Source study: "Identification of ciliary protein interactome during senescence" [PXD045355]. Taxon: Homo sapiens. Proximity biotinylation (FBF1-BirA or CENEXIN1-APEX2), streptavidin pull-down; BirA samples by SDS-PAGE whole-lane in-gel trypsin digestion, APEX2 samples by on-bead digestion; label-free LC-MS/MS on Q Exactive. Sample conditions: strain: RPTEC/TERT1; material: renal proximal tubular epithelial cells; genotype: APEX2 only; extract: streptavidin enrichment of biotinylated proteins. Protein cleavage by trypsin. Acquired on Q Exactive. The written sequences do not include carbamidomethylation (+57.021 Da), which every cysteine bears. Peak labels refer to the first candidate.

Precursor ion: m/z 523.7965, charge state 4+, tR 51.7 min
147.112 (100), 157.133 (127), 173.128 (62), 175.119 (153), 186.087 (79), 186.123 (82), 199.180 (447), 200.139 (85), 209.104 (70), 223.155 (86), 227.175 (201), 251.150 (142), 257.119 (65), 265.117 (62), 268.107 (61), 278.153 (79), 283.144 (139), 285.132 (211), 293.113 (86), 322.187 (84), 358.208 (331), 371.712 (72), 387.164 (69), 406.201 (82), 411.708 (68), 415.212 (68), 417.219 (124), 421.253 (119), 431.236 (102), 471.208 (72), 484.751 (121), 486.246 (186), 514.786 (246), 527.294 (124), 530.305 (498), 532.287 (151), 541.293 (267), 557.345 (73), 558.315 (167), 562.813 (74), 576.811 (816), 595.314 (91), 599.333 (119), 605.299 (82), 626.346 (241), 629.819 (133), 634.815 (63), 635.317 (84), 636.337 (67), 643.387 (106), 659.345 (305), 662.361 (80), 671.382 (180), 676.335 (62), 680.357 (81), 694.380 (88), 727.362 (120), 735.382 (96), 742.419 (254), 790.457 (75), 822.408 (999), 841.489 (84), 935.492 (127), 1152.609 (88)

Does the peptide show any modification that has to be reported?
No, none to report.

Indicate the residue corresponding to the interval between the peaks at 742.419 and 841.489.
The observed gap, 99.070, agrees with the residue mass of valine (V), 99.068.

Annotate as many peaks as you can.
147.112 = y1 +K; 358.208 = y3 +PN; 557.345 = y5 +AK; 671.382 = y6 +N; 742.419 = y7 +A; 371.712 = y7(2+); 841.489 = y8 +V; 251.150 = b2 +HL; 322.187 = b3 +A; 421.253 = b4 +V; 558.315 = b5 +H; 484.751 = b9(2+); 541.293 = b10(2+) +L; 1152.609 = b11 +A; 576.811 = b11(2+); 626.346 = b12(2+) +V; 662.361 = y13-NH3(2+); 532.287 = b10-H2O(2+); 223.155 = a2; 431.236 = int. VHPP

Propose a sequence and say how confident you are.
HLAVHPPESLAVVANAKPNK, probability 0.99